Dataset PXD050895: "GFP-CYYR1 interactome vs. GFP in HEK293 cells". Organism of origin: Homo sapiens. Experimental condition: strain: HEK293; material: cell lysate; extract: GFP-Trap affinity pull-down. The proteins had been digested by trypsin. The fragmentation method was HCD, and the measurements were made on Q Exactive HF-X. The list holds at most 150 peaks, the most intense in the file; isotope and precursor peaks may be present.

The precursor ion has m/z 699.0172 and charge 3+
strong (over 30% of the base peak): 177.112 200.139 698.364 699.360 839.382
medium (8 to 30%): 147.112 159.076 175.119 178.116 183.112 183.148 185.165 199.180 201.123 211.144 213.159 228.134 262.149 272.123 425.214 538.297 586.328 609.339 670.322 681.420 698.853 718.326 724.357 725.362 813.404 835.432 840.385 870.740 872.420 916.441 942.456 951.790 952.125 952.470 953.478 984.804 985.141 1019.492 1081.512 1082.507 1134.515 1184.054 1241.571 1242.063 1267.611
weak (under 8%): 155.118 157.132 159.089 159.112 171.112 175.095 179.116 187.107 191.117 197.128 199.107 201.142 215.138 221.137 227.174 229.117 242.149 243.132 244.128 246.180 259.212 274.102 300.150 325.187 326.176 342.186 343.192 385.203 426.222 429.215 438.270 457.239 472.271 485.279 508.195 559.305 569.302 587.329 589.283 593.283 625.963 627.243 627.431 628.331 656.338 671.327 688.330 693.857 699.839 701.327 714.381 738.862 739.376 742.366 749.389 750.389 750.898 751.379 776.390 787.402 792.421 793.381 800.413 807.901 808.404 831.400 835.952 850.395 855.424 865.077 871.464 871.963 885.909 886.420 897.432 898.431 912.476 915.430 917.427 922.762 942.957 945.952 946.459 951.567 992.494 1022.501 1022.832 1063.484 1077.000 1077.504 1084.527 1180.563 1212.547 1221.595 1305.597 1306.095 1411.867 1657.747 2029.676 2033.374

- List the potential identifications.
  NLPIMSTASVEIDDALYSR
Certainty: 99%
Lower-ranked matches: none in contention

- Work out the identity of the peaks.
  175.119 -> y1, 200.139 -> a2, 201.142 -> a2 isotope, 228.134 -> b2, 262.149 -> y2, 325.187 -> b3, 342.186 -> internal PIM, 425.214 -> y3, 429.215 -> internal PIMS, 438.270 -> b4, 538.297 -> y4, 569.302 -> b5, 609.339 -> y5, 656.338 -> b6, 724.357 -> y6, 725.362 -> y6 isotope, 739.376 -> b7-H2O, 839.382 -> y7, 840.385 -> y7 isotope, 897.432 -> b9-H2O, 898.431 -> b9-NH3, 1063.484 -> y9-H2O, 1081.512 -> y9, 1082.507 -> y9 isotope, 1180.563 -> y10, 1267.611 -> y11, 1657.747 -> y15
Apparently also in the isolation window: SADGVIVSGVKDVDDFFEHERTFLLEYHNR, charge 5, m/z 699.74; its peaks: 159.076 -> b2, 274.102 -> b3, 426.222 -> y3, 589.283 -> y4, 718.326 -> y5